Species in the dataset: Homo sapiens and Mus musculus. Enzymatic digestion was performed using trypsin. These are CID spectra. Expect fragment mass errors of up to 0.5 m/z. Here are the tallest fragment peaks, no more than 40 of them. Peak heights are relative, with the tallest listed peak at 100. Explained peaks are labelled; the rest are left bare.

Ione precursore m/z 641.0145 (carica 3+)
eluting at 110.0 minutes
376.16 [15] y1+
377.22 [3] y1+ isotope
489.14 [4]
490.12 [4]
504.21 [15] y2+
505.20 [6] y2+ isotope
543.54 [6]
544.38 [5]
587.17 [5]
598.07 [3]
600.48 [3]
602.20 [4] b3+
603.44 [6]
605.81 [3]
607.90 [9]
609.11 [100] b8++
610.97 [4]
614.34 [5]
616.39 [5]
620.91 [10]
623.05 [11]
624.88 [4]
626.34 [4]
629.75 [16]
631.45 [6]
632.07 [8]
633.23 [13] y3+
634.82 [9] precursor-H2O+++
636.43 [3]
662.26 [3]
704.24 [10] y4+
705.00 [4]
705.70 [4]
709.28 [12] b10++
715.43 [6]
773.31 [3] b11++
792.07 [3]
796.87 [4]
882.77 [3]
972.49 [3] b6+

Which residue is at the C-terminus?
K = lysine.

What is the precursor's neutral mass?
With 1.00728 as the proton mass, (m/z − 1.00728) × 3 = 1920.022 Da.

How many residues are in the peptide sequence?
12 residues.

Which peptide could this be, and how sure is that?
[TMT6plex]-MIQIQENMAEQK[TMT6plex]
Estimated confidence: 99%

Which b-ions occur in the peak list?
b3, b6, b8, b10 and b11.

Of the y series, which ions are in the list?
y1, y2, y3 and y4.

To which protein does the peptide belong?
PHD finger protein 14 (PHF14, O94880, Homo sapiens), residues 630 to 641 (not unique: other genes encoding it, 1).

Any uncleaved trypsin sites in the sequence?
No.